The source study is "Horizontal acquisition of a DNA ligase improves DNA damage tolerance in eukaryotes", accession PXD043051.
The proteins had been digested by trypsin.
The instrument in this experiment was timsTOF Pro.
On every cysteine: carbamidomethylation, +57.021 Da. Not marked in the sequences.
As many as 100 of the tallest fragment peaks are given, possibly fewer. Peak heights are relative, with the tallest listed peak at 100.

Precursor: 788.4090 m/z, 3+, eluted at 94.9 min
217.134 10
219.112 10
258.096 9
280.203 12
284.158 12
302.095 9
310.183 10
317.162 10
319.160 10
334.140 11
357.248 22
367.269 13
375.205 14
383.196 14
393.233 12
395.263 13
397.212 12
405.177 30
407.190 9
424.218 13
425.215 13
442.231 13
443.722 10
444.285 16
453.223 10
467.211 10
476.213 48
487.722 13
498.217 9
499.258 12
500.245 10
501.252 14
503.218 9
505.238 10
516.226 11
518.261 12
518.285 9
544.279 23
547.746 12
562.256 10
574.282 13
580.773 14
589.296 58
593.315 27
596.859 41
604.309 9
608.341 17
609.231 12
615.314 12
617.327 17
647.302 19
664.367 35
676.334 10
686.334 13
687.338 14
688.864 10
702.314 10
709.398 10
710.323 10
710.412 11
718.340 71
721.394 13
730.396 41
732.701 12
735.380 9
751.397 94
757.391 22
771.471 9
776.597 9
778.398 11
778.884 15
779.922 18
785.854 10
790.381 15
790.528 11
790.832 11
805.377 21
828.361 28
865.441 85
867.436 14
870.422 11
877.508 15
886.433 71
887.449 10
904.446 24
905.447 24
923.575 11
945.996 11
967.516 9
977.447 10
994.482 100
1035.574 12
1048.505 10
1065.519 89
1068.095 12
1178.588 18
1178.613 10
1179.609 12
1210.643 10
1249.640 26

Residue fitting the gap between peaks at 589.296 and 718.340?
The peaks are 129.044 apart, matching glutamate (E) with residue mass 129.043.

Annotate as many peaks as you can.
y_3 (357.25) | y_4 (444.29) | y_6 (664.37) | y_7 (751.40) | y_8 (865.44) | y_9 (994.48) | y_10 (1065.52) | y_11 (1178.61) | y_12 (1249.64) | y_14^2+ (730.40) | y_15^2+ (779.92) | b_2 (219.11) | b_4 (405.18) | b_5 (476.21) | b_6 (589.30) | b_7 (718.34) | b_8 (805.38) | b_9 (904.45) | y_8-18^2+ (424.22) | y_9-17 (977.45) | y_10-17 (1048.51) | y_14-18^2+ (721.39) | b_9-18 (886.43) | internal SVP (284.16) | internal FAD (334.14) | internal PLAL (395.26) | b_9 M+1 (905.45) | y_11 M+1 (1179.61)

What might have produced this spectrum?
AFADALESVPLALAENSGYSPIK
Estimated confidence: almost certain
Alternatives: nothing close

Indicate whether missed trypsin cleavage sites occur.
Missed sites: 0.

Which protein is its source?
T-complex protein 1 subunit epsilon (IZO911_LOCUS23471, A0A814PPT6, Adineta steineri), residues 524 to 546 (shared; other genes: 4).

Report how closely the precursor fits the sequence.
The calculated m/z comes out at 788.4092, for an error of -0.2 ppm.

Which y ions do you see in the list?
y3, y4, y6, y7, y8, y9, y10, y11, y12, y14 and y15.